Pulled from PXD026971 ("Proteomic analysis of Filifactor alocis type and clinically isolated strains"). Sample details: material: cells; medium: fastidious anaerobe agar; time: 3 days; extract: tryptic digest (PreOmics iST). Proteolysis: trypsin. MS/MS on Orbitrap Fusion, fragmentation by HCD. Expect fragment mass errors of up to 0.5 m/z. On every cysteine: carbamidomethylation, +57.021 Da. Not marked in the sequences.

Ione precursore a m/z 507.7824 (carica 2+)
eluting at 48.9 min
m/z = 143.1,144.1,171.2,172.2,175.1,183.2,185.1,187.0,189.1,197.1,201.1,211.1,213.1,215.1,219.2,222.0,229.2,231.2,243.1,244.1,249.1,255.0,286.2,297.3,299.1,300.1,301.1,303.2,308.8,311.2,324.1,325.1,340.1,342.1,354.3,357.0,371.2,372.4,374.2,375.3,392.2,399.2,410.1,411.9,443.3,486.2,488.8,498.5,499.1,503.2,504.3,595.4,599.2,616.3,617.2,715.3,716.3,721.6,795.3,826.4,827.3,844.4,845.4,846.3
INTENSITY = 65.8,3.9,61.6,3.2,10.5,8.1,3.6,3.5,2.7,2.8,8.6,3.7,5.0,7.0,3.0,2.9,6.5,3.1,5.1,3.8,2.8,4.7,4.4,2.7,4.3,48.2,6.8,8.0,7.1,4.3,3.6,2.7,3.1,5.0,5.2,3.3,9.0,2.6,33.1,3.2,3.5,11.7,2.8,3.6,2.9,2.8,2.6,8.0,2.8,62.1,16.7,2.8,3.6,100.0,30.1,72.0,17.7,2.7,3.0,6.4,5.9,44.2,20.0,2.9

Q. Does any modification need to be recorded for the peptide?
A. No, there is none to report.

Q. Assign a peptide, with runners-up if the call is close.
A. GLEVIEAQR (0.99)

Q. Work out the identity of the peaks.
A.
  175.1 y1
  303.2 y2
  374.2 y3
  503.2 y4
  616.3 y5
  715.3 y6
  844.4 y7
  171.2 b2
  300.1 b3
  399.2 b4
  286.2 y2-17
  486.2 y4-17
  599.2 y5-17
  826.4 y7-18
  143.1 a2
  371.2 a4
  498.5 precursor-18(2+)
  375.3 y3 isotope
  504.3 y4 isotope
  617.2 y5 isotope
  716.3 y6 isotope
  845.4 y7 isotope

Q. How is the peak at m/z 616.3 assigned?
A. The ion y5 gives the peak at m/z 616.3; it corresponds to the last 5 residues (IEAQR), charge 1+.